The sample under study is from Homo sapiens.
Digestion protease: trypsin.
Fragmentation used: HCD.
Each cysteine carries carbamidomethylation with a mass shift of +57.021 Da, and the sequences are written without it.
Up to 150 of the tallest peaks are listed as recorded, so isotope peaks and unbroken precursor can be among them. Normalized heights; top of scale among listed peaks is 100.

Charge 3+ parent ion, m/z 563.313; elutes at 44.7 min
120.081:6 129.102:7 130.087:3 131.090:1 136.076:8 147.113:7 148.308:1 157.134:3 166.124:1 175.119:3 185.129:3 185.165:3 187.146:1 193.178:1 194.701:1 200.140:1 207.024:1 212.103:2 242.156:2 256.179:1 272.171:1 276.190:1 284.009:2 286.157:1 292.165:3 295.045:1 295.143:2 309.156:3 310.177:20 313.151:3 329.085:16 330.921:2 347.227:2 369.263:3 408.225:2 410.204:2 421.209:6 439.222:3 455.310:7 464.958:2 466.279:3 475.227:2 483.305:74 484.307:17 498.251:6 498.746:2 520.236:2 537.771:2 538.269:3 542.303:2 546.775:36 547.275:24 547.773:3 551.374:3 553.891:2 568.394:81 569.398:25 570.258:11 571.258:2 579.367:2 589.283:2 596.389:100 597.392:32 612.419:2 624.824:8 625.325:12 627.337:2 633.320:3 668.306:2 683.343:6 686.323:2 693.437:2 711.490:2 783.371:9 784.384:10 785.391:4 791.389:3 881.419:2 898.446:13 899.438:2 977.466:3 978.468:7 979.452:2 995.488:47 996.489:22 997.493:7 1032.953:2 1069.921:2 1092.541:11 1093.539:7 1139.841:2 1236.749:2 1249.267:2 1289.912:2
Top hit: RVLNLPPNTIMEYK
Confidence: almost certain
PTMs: none | Calculated monoisotopic mass: 1686.9127 Da | Backbone bonds with an ion: 12 of 13 | Protein: Eukaryotic translation initiation factor 4E type 2 (EIF4E2, O60573) | Position in protein: 202-215 | Measured neutral mass: 1686.917 Da | Residues whose order the peaks leave open: R1-V2
Fragment assignments: 120.08 b2-17^2 | 129.10 y1-18 | 130.09 y1-17 | 131.09 y1-17 13C | 136.08 imm. Y | 147.11 y1 | 212.10 int PN | 242.16 b4^2 | 256.18 b2 | 292.17 y2-18 | 295.14 int PNT-18 | 309.16 int PPN | 310.18 y2 | 313.15 int PNT | 347.23 b6^2 | 369.26 b3 | 410.20 int PPNT | 421.21 y3-18 | 439.22 y3 | 455.31 a4 | 466.28 b4-17 | 483.31 b4 | 484.31 b4 13C | 498.25 y8^2 | 537.77 y9-18^2 | 538.27 y9-17^2 | 546.78 y9^2 | 547.28 y9^2 13C | 547.77 y9^2 13C2 | 568.39 a5 | 569.40 a5 13C | 570.26 y4 | 571.26 y4 13C | 579.37 b5-17 | 596.39 b5 | 597.39 b5 13C | 683.34 y5 | 686.32 int PNTIME | 693.44 b6 | 784.38 y6 | 785.39 y6 13C | 881.42 y7-17 | 898.45 y7 | 977.47 y8-18 | 978.47 y8-17 | 995.49 y8 | 996.49 y8 13C | 997.49 y8 13C2 | 1092.54 y9 | 1093.54 y9 13C